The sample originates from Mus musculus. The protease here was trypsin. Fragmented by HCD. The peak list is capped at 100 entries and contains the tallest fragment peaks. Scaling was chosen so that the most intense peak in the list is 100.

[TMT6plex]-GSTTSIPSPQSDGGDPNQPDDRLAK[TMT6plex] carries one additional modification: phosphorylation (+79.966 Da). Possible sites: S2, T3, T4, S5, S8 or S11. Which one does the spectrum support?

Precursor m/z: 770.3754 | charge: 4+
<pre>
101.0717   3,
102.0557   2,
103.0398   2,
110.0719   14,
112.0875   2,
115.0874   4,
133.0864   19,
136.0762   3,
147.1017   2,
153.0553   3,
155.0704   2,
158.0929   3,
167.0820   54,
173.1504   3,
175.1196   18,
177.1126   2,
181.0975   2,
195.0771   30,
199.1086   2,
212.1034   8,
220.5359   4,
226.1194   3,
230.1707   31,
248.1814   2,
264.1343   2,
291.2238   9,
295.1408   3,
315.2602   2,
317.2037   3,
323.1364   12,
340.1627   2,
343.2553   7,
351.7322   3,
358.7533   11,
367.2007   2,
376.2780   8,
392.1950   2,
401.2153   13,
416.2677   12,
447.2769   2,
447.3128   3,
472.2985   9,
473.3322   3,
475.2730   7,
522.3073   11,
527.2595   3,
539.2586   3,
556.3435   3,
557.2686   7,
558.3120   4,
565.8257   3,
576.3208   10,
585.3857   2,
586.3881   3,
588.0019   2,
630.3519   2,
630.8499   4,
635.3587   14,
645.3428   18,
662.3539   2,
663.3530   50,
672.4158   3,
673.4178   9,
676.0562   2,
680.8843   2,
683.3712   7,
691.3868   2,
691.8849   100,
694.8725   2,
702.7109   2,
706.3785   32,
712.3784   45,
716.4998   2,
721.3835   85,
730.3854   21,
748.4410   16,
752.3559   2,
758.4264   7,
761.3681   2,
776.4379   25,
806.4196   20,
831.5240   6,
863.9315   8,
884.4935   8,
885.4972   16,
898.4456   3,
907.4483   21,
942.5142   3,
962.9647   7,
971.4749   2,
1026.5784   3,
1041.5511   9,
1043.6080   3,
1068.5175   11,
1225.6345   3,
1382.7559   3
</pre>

Ion(s) b(5) at 663.3530 and b(6) at 776.4379: match for S8, no match for S5. The ion evidence from y(15)++ at 907.4483 and y(16)++ at 971.4749 matches a modified S8 and not a modification on S11. S8 accounts for b(4) at 576.3208, b(5) at 663.3530 and b(6) at 776.4379, which T4 cannot do. [TMT6plex]-GSTTSIPS[Phospho]PQSDGGDPNQPDDRLAK[TMT6plex], modified at S8.

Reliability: 0.95
Assignments:
101.0717 Imm-Q
112.0875 Imm-R-NH3
230.1707 intact tag
340.1627 internal PNQ
358.7533 y(4)++
376.2780 y(1)
416.2677 y(5)++
447.2769 a(3)
447.3128 y(2)
475.2730 b(3)
522.3073 y(7)++
558.3120 b(4)-H2O
576.3208 b(4)
635.3587 a(5)
645.3428 b(5)-H2O
663.3530 b(5)
683.3712 y(10)-NH3++
691.8849 y(10)++
716.4998 y(4)
748.4410 a(6)
758.4264 b(6)-H2O
776.4379 b(6)
806.4196 y(13)++
831.5240 y(5)
863.9315 y(14)++
898.4456 y(15)-H2O++
907.4483 y(15)++
942.5142 b(8)-H3PO4
962.9647 y(16)-NH3++
971.4749 y(16)++
1026.5784 y(7)-NH3
1043.6080 y(7)
1382.7559 y(10)